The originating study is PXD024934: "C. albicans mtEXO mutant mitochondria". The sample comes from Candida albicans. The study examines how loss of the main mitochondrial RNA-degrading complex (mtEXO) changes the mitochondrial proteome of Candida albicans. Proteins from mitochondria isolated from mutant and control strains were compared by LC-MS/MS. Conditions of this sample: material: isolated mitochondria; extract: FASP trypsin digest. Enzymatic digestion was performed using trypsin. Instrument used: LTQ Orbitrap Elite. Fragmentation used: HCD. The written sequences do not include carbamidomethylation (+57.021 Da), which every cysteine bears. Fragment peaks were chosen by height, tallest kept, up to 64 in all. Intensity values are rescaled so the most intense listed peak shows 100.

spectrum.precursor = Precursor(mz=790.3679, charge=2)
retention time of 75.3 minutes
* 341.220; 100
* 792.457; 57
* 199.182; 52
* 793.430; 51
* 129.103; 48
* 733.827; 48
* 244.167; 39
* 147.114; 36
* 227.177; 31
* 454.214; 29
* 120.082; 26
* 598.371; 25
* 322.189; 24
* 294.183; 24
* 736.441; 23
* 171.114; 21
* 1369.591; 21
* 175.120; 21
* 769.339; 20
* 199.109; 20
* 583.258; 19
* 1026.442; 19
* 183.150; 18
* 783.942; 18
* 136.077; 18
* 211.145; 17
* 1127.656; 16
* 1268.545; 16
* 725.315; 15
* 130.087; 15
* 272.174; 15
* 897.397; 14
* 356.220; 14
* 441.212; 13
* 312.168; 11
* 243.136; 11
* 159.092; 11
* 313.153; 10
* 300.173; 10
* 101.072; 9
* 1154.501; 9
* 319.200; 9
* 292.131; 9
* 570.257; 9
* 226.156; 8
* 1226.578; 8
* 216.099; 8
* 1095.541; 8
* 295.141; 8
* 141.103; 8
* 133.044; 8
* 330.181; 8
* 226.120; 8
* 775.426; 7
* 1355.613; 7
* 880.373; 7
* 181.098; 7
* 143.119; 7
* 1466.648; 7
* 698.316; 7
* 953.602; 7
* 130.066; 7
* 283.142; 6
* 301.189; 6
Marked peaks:
mz,ion
129.103,y1-H2O
733.827,y11^2
147.114,y1
454.214,y3
120.082,immonium F
294.183,y2
1369.591,y10
769.339,y5
583.258,y4
1026.442,y7
183.150,a2
211.145,b2
1268.545,y9
725.315,y11-NH3^2
130.087,y1-NH3
897.397,y6
441.212,int(PTNQ)
159.092,immonium W
313.153,int(PTN)
101.072,immonium Q
1154.501,y8
570.257,int(PTNQE)
295.141,int(PTN-H2O)
133.044,immonium C(cam)
880.373,y6-NH3
1466.648,y11
698.316,int(PTNQEQ)
Proposed peptides: {"IPTNQEQWECFK": "confident, 99%"}
Modifications: only the fixed ones
Molecular formula: C70H102N18O22S
Calculated monoisotopic mass: 1578.7137 Da
Precursor mass error: +4.8 ppm
Explained intensity: 41%
Protein: Erg251p (ERG251, A0A1D8PLB5)
Neutral mass: 1578.721 Da
Order not shown by the fragments: none